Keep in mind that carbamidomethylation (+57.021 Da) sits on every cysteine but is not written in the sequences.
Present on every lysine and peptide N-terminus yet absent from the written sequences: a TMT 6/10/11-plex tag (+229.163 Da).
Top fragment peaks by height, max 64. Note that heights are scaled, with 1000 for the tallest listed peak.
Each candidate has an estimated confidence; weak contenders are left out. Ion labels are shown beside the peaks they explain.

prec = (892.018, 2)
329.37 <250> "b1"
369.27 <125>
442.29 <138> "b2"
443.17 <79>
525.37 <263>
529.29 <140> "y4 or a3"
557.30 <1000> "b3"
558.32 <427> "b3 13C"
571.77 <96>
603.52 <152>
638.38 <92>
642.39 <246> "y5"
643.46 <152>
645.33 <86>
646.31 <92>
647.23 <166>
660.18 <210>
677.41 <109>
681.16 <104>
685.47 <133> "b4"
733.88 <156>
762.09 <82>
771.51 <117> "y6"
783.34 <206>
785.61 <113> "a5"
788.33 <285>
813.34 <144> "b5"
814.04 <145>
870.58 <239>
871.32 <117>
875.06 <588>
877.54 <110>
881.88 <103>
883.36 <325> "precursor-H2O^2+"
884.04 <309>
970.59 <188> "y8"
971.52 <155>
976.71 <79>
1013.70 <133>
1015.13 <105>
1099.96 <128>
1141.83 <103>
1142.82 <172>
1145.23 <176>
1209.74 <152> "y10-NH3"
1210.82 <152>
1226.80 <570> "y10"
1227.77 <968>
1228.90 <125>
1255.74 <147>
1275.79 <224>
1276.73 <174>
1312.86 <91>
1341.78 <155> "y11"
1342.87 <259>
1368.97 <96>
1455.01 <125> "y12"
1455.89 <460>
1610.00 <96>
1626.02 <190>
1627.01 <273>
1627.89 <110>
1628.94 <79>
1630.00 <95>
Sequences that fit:
* VLDQQAQELLQLR (0.99)
Modified residues: only the fixed ones | Explained intensity: 33% | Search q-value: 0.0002 | Protein match: Cilia- and flagella-associated protein 57 (PAPYR_3217, A0ABQ8UP30) | Position in protein: 1273-1285 | Precursor neutral mass: 1782.021 Da

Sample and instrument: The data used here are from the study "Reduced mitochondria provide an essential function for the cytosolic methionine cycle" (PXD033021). Organism of origin: Paratrimastix pyriformis. Sample details: material: cells; tmt channels: differential centrifugation subcellular fractions (LOPIT). Protein digestion was performed with trypsin. The mass spectrometer used was Orbitrap Fusion, with CID as the fragmentation method. MS2 resolution: low (0.5 m/z tolerance).